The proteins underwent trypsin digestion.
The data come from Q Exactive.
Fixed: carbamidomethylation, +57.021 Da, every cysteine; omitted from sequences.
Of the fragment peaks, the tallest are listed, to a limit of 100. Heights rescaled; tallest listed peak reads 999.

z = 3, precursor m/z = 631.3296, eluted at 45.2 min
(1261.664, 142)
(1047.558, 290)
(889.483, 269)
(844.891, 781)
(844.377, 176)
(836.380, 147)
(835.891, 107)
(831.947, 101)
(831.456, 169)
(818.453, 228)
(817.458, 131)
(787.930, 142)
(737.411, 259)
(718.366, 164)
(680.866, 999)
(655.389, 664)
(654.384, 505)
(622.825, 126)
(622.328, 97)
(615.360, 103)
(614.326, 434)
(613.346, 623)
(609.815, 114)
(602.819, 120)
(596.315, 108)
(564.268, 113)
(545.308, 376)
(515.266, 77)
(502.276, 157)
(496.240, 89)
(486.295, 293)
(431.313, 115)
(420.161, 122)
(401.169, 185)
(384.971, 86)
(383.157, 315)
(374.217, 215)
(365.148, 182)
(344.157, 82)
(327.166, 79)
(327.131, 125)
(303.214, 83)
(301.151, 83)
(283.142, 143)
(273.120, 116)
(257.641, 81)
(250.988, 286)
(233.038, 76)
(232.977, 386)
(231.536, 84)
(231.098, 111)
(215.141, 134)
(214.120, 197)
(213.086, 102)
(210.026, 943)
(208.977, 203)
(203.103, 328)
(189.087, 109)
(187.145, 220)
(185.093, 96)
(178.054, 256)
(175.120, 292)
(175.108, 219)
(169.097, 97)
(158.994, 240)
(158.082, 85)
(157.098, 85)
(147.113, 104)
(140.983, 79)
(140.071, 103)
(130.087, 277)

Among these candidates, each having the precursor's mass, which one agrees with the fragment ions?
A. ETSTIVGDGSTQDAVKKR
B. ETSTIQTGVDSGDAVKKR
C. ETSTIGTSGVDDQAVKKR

A

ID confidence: confident, 99%
Assignments: y13 2+ at 680.866, y10 2+ at 545.308, a2 at 203.103, y1 at 175.120, y14 2+ at 737.411, b4-H2O at 401.169, y16 2+ at 831.456, y15 2+ at 787.930, y12 at 1261.664, y12-NH3 2+ at 622.825, y11 2+ at 602.819, y3 at 431.313, b2 at 231.098, b2-H2O at 213.086, y12-H2O 2+ at 622.328, y2 at 303.214